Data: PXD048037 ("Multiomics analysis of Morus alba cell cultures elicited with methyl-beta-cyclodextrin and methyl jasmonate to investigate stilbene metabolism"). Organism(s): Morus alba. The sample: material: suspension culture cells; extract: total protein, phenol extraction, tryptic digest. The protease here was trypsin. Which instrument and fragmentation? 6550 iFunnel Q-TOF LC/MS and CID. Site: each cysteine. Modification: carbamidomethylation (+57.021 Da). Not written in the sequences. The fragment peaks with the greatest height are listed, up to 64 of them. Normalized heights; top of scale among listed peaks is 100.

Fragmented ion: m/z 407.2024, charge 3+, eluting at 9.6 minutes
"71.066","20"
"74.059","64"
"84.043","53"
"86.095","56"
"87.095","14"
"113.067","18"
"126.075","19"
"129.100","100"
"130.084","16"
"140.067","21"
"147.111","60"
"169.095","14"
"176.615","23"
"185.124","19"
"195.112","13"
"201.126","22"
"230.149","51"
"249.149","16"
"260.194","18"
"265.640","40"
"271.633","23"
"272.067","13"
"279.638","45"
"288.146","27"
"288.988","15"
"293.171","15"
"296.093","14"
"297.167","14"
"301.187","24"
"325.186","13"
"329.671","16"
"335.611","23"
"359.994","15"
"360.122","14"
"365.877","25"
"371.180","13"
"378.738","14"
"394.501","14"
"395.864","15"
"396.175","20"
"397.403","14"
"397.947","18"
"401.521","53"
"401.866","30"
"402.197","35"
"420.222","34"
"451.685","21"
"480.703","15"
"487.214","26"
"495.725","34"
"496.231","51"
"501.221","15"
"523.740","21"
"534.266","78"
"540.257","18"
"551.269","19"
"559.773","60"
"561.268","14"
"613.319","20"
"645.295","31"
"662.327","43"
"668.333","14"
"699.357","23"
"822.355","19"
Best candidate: TKAPCQNCLK (very high)
PTMs: only the fixed ones | Molecular formula: C49H86N16O16S2 | Mass error: +0.4 ppm | Source protein: Heat shock 70 kDa protein, mitochondrial (L484_014800, W9SKK5) | Position in protein: 354-363
Fragment annotation: 74.059: y(1)^2; 84.043: imm. Q-17; 86.095: imm. L/I; 129.100: y(1)-18; 130.084: y(1)-17; 147.111: y(1); 169.095: int. AP; 230.149: b(2); 260.194: y(2); 279.638: b(5)^2; 301.187: b(3); 401.521: parent-17^3; 420.222: y(3); 451.685: y(7)-17^2; 480.703: b(8)^2; 487.214: y(8)-17^2; 495.725: y(8)^2; 534.266: y(4); 540.257: b(5)-18; 551.269: y(9)-17^2; 559.773: y(9)^2; 645.295: y(5)-17; 662.327: y(5); 822.355: y(6)